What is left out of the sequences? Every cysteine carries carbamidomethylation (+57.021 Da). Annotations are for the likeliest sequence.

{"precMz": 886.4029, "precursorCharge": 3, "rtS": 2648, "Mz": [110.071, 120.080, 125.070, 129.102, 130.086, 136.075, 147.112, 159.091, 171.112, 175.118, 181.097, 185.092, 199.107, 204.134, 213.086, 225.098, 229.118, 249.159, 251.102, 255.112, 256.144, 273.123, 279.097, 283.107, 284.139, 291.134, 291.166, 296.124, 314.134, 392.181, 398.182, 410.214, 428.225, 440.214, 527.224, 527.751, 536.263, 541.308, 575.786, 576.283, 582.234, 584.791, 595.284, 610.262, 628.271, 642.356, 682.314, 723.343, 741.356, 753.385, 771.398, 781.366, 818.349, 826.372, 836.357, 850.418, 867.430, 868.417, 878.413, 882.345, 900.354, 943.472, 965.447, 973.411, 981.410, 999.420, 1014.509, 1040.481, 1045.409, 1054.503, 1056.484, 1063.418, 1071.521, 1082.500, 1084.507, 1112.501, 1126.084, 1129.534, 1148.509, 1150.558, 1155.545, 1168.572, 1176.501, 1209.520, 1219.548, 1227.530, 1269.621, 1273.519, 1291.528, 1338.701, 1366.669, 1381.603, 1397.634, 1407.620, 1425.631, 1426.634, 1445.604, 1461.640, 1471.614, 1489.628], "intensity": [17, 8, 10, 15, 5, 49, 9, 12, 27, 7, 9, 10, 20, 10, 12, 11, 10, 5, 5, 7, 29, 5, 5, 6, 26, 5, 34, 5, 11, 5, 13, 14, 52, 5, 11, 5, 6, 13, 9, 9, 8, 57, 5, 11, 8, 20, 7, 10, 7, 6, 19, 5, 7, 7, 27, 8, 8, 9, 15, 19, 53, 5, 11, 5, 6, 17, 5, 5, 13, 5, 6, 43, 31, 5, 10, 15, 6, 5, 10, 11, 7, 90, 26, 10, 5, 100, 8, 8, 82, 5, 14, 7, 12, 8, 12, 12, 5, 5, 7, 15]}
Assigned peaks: 147.11 [y1 +K] | 204.13 [y2 +G] | 291.17 [y3 +S] | 428.23 [y4 +H] | 541.31 [y5 +I] | 642.36 [y6 +T] | 771.40 [y7 +E] | 1071.52 [y9 +WN] | 536.26 [y9^2] | 1168.57 [y10 +P] | 584.79 [y10^2] | 1269.62 [y11 +T] | 1366.67 [y12 +P] | 741.36 [y13^2 +D] | 900.35 [b6] | 1063.42 [b7 +Y] | 1176.50 [b8 +I] | 1291.53 [b9 +D] | 1489.63 [b11 +PT] | 1227.53 [b19^2] | 129.10 [y1-H2O] | 130.09 [y1-NH3] | 410.21 [y4-H2O] | 753.39 [y7-H2O] | 867.43 [y8-H2O] | 868.42 [y8-NH3] | 1054.50 [y9-NH3] | 527.75 [y9-NH3^2] | 1150.56 [y10-H2O] | 575.79 [y10-H2O^2] | 576.28 [y10-NH3^2] | 836.36 [b6-CH4SO] | 882.35 [b6-H2O] | 1045.41 [b7-H2O] | 1112.50 [b8-CH4SO] | 1273.52 [b9-H2O] | 1425.63 [b11-CH4SO] | 1471.61 [b11-H2O] | 999.42 [b15-H2O^2] | 291.13 [a2] | 1148.51 [a8] | 1461.64 [a11] | 171.11 [int. PT-CO] | 181.10 [int. PT-H2O] | 185.09 [int. DP-CO] | 199.11 [int. PT] | 213.09 [int. DP] | 225.10 [int. HS] | 229.12 [int. ID] | 251.10 [int. YD-CO] | 256.14 [int. PW-CO] | 279.10 [int. YD] | 284.14 [int. PW] | 296.12 [int. DPT-H2O] | 314.13 [int. DPT] | 392.18 [int. DYI] | 398.18 [int. PWN] | 527.22 [int. PWNE] | 582.23 [int. M(+15.99)RYD] | 628.27 [int. PWNET] | 110.07 [H immonium] | 120.08 [F immonium] | 136.08 [Y immonium] | 159.09 [W immonium] | 1426.63 [b11-CH4SO+i]
Proposed peptide: (+42.01)-EFM(+15.99)RYDYIDPTPWNETIHSGK - toss-up, 50%; or something else - toss-up, 50%

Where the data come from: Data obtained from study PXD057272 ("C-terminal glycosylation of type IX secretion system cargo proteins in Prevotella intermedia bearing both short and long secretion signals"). Sampled organism(s): Prevotella intermedia ATCC 25611 = DSM 20706. Conditions of this sample: strain: ATCC 25611; medium: brain-heart infusion and tryptic soy broth with hemin, vitamin K and cysteine; time: 24 h growth. Digest: trypsin. Mass spectrometer: Orbitrap Fusion Lumos.